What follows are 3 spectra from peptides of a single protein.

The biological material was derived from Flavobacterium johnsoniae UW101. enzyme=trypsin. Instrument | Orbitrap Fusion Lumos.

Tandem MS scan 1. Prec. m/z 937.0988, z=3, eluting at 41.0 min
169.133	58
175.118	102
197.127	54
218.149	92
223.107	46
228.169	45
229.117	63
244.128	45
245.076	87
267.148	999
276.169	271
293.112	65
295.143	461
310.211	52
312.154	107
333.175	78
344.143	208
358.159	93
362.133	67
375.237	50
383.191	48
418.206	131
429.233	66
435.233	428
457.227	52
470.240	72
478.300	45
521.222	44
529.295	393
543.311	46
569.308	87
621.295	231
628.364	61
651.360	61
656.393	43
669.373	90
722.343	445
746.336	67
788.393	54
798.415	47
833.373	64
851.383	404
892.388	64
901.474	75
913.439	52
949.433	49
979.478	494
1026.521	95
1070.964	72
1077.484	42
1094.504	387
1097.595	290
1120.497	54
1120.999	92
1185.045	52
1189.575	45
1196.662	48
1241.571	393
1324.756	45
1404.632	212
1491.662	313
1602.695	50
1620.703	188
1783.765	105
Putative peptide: FFFKVEDLYESYFDKETGEPYR
Probability: 0.99
Assignments: y(1) (175.118), y(3) (435.233), y(5) (621.295), y(6) (722.343), y(7) (851.383), y(8) (979.478), y(9) (1094.504), y(10) (1241.571), y(11) (1404.632), y(12) (1491.662), y(12)++ (746.336), y(13) (1620.703), y(14) (1783.765), y(14)++ (892.388), y(17)++ (1070.964), y(18)++ (1120.497), b(2) (295.143), b(5) (669.373), b(6) (798.415), b(7) (913.439), b(7)++ (457.227), b(8) (1026.521), b(9) (1189.575), y(3)-NH3 (418.206), y(7)-H2O (833.373), y(9)-NH3 (1077.484), y(13)-H2O (1602.695), b(5)-H2O (651.360), a(2) (267.148), KV internal (228.169), VE internal (229.117), DK internal (244.128), ED internal (245.076), FK internal (276.169), YE internal (293.112), VED internal (344.143), EDL internal (358.159), FKV internal (375.237), EDLY internal (521.222), y(18)++ 13C (1120.999)
Looks chimeric with: FFTGSNTNSVISEVKVPVLC[Carbamidomethyl]VPVDAK (3+), giving y(2) (218.149), y(3) (333.175), y(5) (529.295), y(6) (628.364), y(7) (788.393), y(8) (901.474), y(10) (1097.595), y(11) (1196.662), y(12) (1324.756)

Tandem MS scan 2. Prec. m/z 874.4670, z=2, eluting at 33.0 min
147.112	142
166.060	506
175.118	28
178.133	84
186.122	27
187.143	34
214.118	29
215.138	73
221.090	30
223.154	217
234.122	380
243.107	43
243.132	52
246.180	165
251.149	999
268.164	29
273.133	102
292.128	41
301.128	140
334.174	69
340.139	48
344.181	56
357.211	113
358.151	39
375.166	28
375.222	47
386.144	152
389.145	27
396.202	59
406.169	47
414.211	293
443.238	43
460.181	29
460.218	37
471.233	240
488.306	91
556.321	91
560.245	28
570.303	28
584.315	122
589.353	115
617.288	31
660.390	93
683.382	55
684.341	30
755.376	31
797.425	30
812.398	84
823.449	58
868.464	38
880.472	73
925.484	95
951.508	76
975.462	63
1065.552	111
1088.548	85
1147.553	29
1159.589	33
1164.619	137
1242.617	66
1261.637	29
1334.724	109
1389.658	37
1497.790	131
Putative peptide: IHYGIVNAGYATLEVK
Probability: 0.99
Assignments: y(1) (147.112), y(2) (246.180), y(3) (375.222), y(4) (488.306), y(5) (589.353), y(6) (660.390), y(7) (823.449), y(8) (880.472), y(9) (951.508), y(10) (1065.552), y(11) (1164.619), y(13) (1334.724), y(14) (1497.790), b(2) (251.149), b(3) (414.211), b(4) (471.233), b(5) (584.315), b(6) (683.382), b(7) (797.425), b(8) (868.464), b(9) (925.484), b(10) (1088.548), b(11) (1159.589), y(3)-H2O (357.211), b(3)-H2O (396.202), b(12)-H2O (1242.617), a(2) (223.154), a(4) (443.238), a(5) (556.321), VN-CO internal (186.122), TL-CO internal (187.143), VN internal (214.118), TL internal (215.138), YG internal (221.090), NAG internal (243.107), LE internal (243.132), HY-CO internal (273.133), AGY internal (292.128), HY internal (301.128), YGI internal (334.174), TLE internal (344.181), HYG internal (358.151), NAGY internal (406.169)

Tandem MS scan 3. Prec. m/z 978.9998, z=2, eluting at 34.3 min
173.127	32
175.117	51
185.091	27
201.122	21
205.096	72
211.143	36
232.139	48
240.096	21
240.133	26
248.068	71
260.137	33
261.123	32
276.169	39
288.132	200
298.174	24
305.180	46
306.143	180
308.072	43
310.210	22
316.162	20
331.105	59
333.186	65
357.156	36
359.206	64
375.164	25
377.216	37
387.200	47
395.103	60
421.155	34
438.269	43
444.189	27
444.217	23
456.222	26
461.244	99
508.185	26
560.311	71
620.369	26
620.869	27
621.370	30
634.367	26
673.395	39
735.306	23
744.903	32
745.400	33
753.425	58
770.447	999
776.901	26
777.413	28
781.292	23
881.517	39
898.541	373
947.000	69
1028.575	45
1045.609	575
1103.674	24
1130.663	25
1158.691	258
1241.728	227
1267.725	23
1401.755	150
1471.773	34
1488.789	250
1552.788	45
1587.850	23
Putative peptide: FGTVSC[Carbamidomethyl]M[Oxidation]IFKPLVQTGR
Probability: 0.99
Assignments: y(1) (175.117), y(2) (232.139), y(3) (333.186), y(4) (461.244), y(5) (560.311), y(6) (673.395), y(7) (770.447), y(8) (898.541), y(9) (1045.609), y(10) (1158.691), y(13) (1552.788), y(13)++ (776.901), b(2) (205.096), b(3) (306.143), y(3)-NH3 (316.162), y(4)-NH3 (444.217), y(7)-NH3 (753.425), y(8)-NH3 (881.517), y(9)-NH3 (1028.575), y(11)-CH4SO (1241.728), y(12)-CH4SO (1401.755), y(13)-CH4SO (1488.789), y(13)-CH4SO++ (744.903), y(14)-CH4SO (1587.850), b(3)-H2O (288.132), b(4)-H2O (387.200), b(7)-CH4SO (735.306), b(7)-H2O (781.292), precursor-CH4SO++ (947.000), TV-CO internal (173.127), TV internal (201.122), PL internal (211.143), SC[Carbamidomethyl] internal (248.068), M[Oxidation]I internal (261.123), FK internal (276.169), C[Carbamidomethyl]M[Oxidation] internal (308.072), PLV internal (310.210), SC[Carbamidomethyl]M[Oxidation] internal (395.103), C[Carbamidomethyl]M[Oxidation]I internal (421.155), PLVQ internal (438.269), SC[Carbamidomethyl]M[Oxidation]I internal (508.185), y(13)-CH4SO++ 13C (745.400)

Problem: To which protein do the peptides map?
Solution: ATP-dependent exonuclease (Fjoh_0730, A5FM07).

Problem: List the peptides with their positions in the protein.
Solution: IHYGIVNAGYATLEVK (34-49), FFFKVEDLYESYFDKETGEPYR (73-94), FGTVSCMIFKPLVQTGR (190-206).

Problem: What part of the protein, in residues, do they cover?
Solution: The sequence coverage is 55 of 257 residues, equal to 21%.